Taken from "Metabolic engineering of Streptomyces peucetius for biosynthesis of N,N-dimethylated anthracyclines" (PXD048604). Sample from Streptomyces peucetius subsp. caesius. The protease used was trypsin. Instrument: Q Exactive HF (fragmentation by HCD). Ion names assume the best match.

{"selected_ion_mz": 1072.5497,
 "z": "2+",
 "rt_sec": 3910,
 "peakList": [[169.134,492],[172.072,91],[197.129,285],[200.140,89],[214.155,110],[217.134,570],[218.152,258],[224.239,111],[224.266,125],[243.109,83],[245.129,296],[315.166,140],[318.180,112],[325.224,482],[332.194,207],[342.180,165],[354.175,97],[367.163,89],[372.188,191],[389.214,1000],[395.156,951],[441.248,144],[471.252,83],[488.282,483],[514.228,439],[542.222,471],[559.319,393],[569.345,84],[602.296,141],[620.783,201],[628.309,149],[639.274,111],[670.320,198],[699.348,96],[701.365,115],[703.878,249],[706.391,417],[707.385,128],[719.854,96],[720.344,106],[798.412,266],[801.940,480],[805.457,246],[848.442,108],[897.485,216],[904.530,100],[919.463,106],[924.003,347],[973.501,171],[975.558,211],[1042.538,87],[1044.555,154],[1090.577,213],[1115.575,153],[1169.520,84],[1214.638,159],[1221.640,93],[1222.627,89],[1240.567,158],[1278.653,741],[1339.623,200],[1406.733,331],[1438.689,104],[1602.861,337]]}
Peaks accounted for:
ion	m/z
y2 +AK	218.15
y3 +N	332.19
y4 +G	389.21
y5 +V	488.28
y6 +A	559.32
y7 +F	706.39
y8 +V	805.46
y9 +V	904.53
y10 +A	975.56
y11 +D	1090.58
y12 +M	1221.64
y13 +G	1278.65
y14 +K	1406.73
y14²⁺	703.88
y16 +PV	1602.86
y16²⁺	801.94
y18²⁺ +PF	924.00
b4	395.16
b5 +F	542.22
b6 +P	639.27
b11	1169.52
b12 +A	1240.57
b12²⁺	620.78
b13 +V	1339.62
b13²⁺	670.32
b14 +V	1438.69
b14²⁺	719.85
y2-H2O	200.14
y3-NH3	315.17
y4-NH3	372.19
y5-NH3	471.25
b7-H2O	720.34
b8-H2O	848.44
a4	367.16
a5	514.23
int. PV-CO	169.13
int. GN	172.07
int. PV	197.13
int. PF-CO	217.13
int. GNA	243.11
int. PF	245.13
int. VFA	318.18
int. PVK	325.22
int. PFP	342.18
int. PFPV	441.25
int. PFPVK	569.35
int. PVKGMD	628.31
Putative peptide: [Gln->pyro-Glu]-QADPFPVKGMDAVVFAVGNAK, secure, 99%
Modified residues: cyclisation to pyroglutamate on the N-terminus
Elemental formula: C98H150N24O28S
Theoretical neutral mass: 2143.0772 Da
Precursor error: +3.6 ppm
Backbone bonds with an ion: 17 of 20
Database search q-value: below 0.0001
Taxon: Streptomyces peucetius